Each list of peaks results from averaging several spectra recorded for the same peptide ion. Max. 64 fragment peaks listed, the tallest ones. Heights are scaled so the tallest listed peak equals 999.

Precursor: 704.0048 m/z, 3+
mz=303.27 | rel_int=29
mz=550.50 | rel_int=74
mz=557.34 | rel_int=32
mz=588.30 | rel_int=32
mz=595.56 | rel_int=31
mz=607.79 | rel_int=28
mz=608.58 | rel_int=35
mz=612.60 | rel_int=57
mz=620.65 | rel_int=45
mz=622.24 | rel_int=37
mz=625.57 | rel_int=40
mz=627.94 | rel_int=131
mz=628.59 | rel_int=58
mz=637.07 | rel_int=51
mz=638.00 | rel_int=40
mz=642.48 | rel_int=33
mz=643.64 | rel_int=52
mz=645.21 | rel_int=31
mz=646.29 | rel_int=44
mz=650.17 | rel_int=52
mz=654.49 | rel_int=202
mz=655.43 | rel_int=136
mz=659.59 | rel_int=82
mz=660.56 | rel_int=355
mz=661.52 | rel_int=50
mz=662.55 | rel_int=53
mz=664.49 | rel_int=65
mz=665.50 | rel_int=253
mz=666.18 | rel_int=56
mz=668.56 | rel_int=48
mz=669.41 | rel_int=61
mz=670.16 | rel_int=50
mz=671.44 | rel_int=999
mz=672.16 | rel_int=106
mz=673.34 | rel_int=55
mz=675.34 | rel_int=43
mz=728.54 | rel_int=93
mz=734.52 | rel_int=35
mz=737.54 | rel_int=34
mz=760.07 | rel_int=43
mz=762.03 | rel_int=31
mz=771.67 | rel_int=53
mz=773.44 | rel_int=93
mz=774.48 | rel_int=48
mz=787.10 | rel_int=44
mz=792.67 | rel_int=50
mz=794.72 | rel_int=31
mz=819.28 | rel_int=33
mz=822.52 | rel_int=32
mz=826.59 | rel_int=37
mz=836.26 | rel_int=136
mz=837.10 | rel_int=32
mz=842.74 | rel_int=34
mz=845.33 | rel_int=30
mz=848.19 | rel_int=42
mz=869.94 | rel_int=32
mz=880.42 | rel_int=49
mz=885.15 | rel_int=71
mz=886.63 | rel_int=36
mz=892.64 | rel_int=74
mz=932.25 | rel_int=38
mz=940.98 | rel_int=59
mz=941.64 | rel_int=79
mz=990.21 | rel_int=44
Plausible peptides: {"MPISKS[Phospho]GDDVNLINNEKR": 0.85, "MPIS[Phospho]KSGDDVNLINNEKR": 0.10}
Same sequence; the site is what is uncertain.
PTMs: phosphorylation on S6
Bond coverage: 5 of 17
Order not shown by the fragments: M1-K5, S6-G7, D8-N11, I13-E16, K17-R18
Peaks accounted for (best match): y2 = 303.27, b5 = 557.34, y17-H3PO4+++ or y16+++ = 627.94, y17-H2O+++ = 654.49, y5 or y17+++ = 660.56, y11++ = 665.50, p-H3PO4+++ = 671.44, y13-H3PO4++ = 728.54, y6 = 773.44, y6 isotope = 774.48, y15-H3PO4++ = 836.26, y7 = 886.63

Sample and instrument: Organism of origin: Plasmodium falciparum. Ions fragmented via CID. Fragment m/z values are accurate only to about 0.5.